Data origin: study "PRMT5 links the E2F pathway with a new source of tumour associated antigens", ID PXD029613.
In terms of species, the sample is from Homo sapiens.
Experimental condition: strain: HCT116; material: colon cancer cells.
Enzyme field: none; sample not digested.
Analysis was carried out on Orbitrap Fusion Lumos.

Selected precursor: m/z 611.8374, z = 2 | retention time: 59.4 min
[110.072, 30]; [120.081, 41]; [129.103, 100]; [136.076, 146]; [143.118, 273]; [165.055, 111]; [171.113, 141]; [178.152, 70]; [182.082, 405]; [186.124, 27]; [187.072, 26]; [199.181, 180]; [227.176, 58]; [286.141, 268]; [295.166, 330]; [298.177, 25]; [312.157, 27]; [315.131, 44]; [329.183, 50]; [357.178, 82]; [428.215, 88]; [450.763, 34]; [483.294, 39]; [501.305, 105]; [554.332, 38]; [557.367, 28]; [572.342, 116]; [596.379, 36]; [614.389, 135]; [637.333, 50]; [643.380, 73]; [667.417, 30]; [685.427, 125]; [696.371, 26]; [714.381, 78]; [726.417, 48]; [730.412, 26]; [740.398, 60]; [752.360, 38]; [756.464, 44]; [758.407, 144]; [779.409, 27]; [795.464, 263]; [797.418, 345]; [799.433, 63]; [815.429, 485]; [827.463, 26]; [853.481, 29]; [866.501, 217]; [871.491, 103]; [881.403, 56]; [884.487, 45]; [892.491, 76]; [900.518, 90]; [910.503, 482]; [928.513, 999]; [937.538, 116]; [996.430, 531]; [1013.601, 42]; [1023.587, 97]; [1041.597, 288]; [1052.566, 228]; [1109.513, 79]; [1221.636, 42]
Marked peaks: y1 +Y at 182.08 | y2 +L at 295.17 | y7 at 795.46 | y8 +A at 866.50 | y9 +A at 937.54 | y10 +D at 1052.57 | b2 +GL at 171.11 | b3 +D at 286.14 | b4 +A at 357.18 | b5 +A at 428.22 | b8 +GKT at 714.38 | b9 +T at 815.43 | b10 +I at 928.51 | b11 +L at 1041.60 | b8-H2O at 696.37 | b9-H2O at 797.42 | b10-H2O at 910.50 | b11-H2O at 1023.59 | a2 at 143.12 | a4 at 329.18 | a10 at 900.52 | a11 at 1013.60 | internal GK at 186.12 | internal DA at 187.07 | internal IL-CO at 199.18 | internal IL at 227.18 | internal DAAG at 315.13 | Imm-Y at 136.08
Likeliest peptide: GLDAAGKTTILY
Certainty: high
Mods: none | Calculated mass: 1221.6605 Da | Mass error: -0.2 ppm | Neutral mass: 1221.660 Da | Stretches of unproven order: G1-L2, G6-T8